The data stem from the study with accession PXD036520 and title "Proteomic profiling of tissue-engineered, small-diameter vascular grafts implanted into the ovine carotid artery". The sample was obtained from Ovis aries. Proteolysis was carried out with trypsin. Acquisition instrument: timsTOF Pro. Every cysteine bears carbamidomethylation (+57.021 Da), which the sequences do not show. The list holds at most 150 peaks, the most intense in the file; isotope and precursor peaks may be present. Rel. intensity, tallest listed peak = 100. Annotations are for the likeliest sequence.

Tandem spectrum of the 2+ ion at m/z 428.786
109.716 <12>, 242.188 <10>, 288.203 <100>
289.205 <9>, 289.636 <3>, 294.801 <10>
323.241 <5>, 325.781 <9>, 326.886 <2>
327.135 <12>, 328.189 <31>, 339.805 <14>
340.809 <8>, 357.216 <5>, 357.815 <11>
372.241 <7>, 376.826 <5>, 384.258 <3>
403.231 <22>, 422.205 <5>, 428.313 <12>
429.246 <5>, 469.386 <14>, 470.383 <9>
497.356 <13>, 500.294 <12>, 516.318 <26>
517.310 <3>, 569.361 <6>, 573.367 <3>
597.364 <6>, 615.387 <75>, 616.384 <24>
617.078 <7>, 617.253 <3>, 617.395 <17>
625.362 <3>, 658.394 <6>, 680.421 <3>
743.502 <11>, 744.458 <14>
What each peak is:
- y2, 288.203
- y3, 403.231
- y4, 516.318
- y5, 615.387
- y6^2, 372.241
- b2, 242.188
- b5, 569.361
- y5-18, 597.364
- b3-18, 323.241
- int(VLD), 328.189
- y2 isotope, 289.205
Candidate: LKVLDLR (98%)
Mods: none
Elemental formula: C39H73N11O10
Cleavages seen: 5 of 6
Stretches of unproven order: L6-R7